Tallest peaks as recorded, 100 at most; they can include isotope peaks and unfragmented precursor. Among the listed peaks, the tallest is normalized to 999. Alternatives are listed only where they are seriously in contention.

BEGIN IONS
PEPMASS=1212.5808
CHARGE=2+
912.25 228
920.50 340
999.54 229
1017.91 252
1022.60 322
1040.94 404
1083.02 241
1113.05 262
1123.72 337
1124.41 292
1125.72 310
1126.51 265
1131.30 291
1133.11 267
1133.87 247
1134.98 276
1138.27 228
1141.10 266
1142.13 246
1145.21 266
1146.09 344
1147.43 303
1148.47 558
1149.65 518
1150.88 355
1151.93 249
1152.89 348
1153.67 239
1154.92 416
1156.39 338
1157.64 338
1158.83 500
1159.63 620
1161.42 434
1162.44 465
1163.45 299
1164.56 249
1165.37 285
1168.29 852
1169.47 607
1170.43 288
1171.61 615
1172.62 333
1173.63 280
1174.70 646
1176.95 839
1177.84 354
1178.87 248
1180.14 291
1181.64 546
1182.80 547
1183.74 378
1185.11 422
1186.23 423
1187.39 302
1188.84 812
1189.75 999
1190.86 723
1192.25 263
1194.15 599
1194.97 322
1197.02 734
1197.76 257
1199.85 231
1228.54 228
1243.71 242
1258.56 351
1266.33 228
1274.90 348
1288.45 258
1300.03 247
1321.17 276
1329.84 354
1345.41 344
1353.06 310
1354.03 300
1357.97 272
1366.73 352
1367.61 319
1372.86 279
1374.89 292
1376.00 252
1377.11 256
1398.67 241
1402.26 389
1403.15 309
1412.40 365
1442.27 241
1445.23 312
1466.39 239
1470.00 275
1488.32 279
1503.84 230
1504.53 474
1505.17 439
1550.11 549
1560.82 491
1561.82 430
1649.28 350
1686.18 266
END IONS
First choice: ESYPEAVVFQAGEAAIAYSHER
P(correct): 85%
Bond coverage: 1 of 21
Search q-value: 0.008
Precursor neutral mass: 2423.147 Da
Fragment ions:
- b9, 1022.60
- y9-H2O, 999.54

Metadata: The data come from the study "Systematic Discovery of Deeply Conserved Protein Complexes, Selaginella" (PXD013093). The sample was sourced from Selaginella moellendorffii. Conditions of this sample: run type: fraction series; material: green tissue; extract: native protein extract, size exclusion chromatography; fraction: SEC fraction 26. Protein cleavage by trypsin. Mass spectrometer: Orbitrap Fusion Lumos. Low-resolution MS/MS; allow 0.5 m/z on fragment masses.